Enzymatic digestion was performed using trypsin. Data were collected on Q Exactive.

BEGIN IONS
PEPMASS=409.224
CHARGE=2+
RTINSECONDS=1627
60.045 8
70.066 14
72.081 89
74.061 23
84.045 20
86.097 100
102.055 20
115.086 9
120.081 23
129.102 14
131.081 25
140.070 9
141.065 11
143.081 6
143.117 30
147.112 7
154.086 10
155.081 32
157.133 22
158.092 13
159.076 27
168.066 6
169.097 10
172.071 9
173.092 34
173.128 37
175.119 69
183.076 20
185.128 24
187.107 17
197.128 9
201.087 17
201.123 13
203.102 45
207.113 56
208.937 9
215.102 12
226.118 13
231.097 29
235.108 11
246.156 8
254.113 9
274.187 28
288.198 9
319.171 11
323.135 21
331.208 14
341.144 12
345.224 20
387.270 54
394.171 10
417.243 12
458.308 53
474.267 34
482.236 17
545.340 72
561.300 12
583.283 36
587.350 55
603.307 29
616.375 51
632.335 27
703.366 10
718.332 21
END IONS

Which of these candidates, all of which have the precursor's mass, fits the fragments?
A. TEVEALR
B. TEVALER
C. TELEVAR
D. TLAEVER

Selected: C, TELEVAR. Counting the matched b and y ions gives 4 for A, 4 for B, 6 for C and 2 for D.

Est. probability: 0.98
Fragment ions: 86.097 = immonium L/I, 72.081 = immonium V, 175.119 = y(1), 587.350 = y(5), 203.102 = a(2), 474.267 = y(4), 231.097 = b(2), 74.061 = a(1), 84.045 = immonium E-H2O, 345.224 = y(3), 102.055 = immonium E, 158.092 = y(1)-NH3, 246.156 = y(2)
Probably mixed in: EAASALVR [z=2] - 201.087 = b(2), 274.187 = y(2), 387.270 = y(3), 458.308 = y(4), 545.340 = y(5), 616.375 = y(6)